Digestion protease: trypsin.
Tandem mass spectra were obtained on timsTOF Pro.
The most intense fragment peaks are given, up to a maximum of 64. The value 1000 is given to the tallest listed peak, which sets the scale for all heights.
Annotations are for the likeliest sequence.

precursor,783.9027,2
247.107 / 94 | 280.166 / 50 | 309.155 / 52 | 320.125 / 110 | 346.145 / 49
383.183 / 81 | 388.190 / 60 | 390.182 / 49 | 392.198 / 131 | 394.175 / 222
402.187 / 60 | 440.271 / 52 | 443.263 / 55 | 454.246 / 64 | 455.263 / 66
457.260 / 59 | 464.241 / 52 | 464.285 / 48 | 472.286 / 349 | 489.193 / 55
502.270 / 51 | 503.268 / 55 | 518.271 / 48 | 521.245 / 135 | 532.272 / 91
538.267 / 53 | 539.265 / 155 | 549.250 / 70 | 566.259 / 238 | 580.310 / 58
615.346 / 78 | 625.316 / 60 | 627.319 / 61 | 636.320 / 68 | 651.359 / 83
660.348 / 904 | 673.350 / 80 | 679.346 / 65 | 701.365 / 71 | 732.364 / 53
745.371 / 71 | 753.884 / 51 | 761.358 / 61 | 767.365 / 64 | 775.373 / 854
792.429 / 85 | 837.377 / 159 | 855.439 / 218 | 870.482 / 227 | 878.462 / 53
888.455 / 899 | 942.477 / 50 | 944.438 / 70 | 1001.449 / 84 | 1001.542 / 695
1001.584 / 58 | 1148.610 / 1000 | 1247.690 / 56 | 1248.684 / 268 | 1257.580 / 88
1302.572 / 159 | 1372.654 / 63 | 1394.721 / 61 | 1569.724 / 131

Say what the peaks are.
320.125 (b3), 388.190 (y7²⁺), 394.175 (M[Oxidation]VF internal), 455.263 (y4-NH3), 472.286 (y4), 538.267 (a5), 566.259 (b5), 615.346 (b6-CH4SO), 660.348 (y6), 679.346 (b6), 775.373 (y7), 792.429 (b7), 888.455 (y8), 1001.542 (y9), 1148.610 (y10), 1394.721 (y12)

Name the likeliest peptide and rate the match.
1. TAM[Oxidation]VFLLDGMPSLR, 99%

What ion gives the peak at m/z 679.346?
m/z 679.346, ion b6, the first 6 residues (TAMVFL), charge 1+.

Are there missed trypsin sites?
Missed cleavages: none.